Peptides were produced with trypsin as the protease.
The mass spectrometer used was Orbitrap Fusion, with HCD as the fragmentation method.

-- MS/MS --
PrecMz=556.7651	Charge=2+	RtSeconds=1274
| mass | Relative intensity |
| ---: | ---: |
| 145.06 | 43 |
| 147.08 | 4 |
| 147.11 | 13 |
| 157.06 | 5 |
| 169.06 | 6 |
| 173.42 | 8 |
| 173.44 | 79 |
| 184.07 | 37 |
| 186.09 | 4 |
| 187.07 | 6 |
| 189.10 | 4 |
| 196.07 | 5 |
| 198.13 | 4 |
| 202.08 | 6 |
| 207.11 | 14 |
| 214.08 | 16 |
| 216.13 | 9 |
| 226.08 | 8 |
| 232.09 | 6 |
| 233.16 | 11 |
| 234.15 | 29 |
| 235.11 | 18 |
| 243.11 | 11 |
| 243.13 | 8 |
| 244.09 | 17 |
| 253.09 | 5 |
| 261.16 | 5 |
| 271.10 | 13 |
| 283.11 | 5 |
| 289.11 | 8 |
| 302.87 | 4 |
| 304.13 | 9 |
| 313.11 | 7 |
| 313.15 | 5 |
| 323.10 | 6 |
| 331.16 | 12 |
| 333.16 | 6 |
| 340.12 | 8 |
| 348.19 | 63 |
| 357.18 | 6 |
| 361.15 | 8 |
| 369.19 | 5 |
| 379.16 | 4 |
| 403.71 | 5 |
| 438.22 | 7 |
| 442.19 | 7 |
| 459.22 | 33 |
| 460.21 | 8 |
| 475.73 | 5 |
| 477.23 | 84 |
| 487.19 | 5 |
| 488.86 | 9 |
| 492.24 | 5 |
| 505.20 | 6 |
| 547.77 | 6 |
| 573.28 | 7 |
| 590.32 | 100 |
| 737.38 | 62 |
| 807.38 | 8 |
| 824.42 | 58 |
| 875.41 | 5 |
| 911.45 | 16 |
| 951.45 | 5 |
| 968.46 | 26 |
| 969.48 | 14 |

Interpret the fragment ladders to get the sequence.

The precursor has m/z 556.7651 and charge 2+, which gives a neutral mass of 1111.516 Da.

y ions read from the C-terminal end; the starting point is water plus a proton (19.018):
y1 147.11: +128.09 = K
y2 234.15: +87.04 = S
y3 348.19: +114.04 = N
y4 477.23: +129.04 = E
y5 590.32: +113.09 = L/I
y6 737.38: +147.06 = F
y7 824.42: +87.04 = S
y8 911.45: +87.03 = S
y9 968.46: +57.01 = G
Gap between the last y ion and the whole peptide (MH+): 144.06 = perhaps G + S (order unknown)

b ladder, read from the N-terminal end, beginning with a proton (1.007):
b2 145.06: +144.05 = perhaps G + S (order unknown)
b3 202.08: +57.02 = G
b4 289.11: +87.03 = S

These steps get as far as {144.05}GSSFLENSK, leaving the gaps open. Leu and Ile weigh the same, so both are written L.

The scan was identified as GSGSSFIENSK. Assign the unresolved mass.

144.05 = GS (calculated 144.053)
Peptide mass: 1111.515 Da (calculated).

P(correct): 0.99
Fragment ions: b2 145.06, y1 147.11, b3-H2O 184.07, b3 202.08, SF-CO internal 207.11, SGS-H2O internal 214.08, y2-H2O 216.13, EN-H2O internal 226.08, SGS internal 232.09, FI-CO internal 233.16, y2 234.15, SF internal 235.11, IE internal 243.13, EN internal 244.09, FI internal 261.16, b4-H2O 271.10, b4 289.11, y3-NH3 331.16, y3 348.19, IEN internal 357.18, y6++ 369.19, GSSF internal 379.16, y7-H2O++ 403.71, y4-H2O 459.22, y4-NH3 460.21, y9-H2O++ 475.73, y4 477.23, b6-H2O 505.20, y5-NH3 573.28, y5 590.32, y6 737.38, y7-NH3 807.38, y7 824.42, y8 911.45, y9-NH3 951.45, y9 968.46